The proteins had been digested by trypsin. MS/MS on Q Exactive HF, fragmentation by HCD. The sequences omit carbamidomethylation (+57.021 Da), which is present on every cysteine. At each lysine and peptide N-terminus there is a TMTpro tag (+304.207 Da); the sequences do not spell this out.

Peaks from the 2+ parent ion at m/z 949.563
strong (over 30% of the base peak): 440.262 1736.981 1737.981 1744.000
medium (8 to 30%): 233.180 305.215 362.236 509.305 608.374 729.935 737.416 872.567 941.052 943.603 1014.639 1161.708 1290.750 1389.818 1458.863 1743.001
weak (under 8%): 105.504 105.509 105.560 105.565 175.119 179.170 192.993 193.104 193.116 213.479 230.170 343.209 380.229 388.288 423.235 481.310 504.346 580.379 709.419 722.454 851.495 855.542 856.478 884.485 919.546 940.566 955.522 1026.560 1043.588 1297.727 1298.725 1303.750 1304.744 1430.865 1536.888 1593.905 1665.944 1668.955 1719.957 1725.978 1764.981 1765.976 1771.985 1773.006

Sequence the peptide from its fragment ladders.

The precursor ion (m/z 949.563, charge 2+) has a neutral mass of 1897.111 Da.

For the y series, read from the C-terminus and start from water plus a proton (19.018):
y1 175.119: +156.101 = R
y3 343.209: +168.090 = possibly A + P
y4 440.262: +97.053 = P
y5 872.567: +432.305 = K(+304.21)
y6 943.603: +71.036 = A
y7 1014.639: +71.036 = A
y8 1161.708: +147.069 = F
y9 1290.750: +129.042 = E
y10 1389.818: +99.068 = V
y11 1536.888: +147.070 = F
Between the last y ion and the whole peptide (MH+): 361.23 = G with the terminal +304.21

Reading from the N-terminal end, the b series starts at a proton (1.007):
b1 362.236: +361.229 = G with the terminal +304.21
b2 509.305: +147.069 = F
b3 608.374: +99.069 = V
b4 737.416: +129.042 = E
b5 884.485: +147.069 = F
b6 955.522: +71.037 = A
b7 1026.560: +71.038 = A
b8 1458.863: +432.303 = K(+304.21)

Reading, N- to C-terminus: GFVEFAAKP[gap 168.090]R (unresolved stretches are given as masses).

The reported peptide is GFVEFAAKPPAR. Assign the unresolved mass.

Gap 168.090 -> PA (168.090)
Its calculated mass is 1897.107 Da, and the precursor gives 1897.111.

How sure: near certain, 99%
Matched peaks: 175.119 -> y1 | 305.215 -> tag ion | 343.209 -> y3 | 362.236 -> b1 | 423.235 -> y4-NH3 | 440.262 -> y4 | 481.310 -> a2 | 504.346 -> int AK | 509.305 -> b2 | 580.379 -> a3 | 608.374 -> b3 | 709.419 -> a4 | 722.454 -> int FAAK | 729.935 -> b8²⁺ | 737.416 -> b4 | 855.542 -> y5-NH3 | 872.567 -> y5 | 884.485 -> b5 | 941.052 -> precursor-NH3²⁺ | 943.603 -> y6 | 955.522 -> b6 | 1014.639 -> y7 | 1026.560 -> b7 | 1161.708 -> y8 | 1290.750 -> y9 | 1389.818 -> y10 | 1430.865 -> a8 | 1458.863 -> b8 | 1536.888 -> y11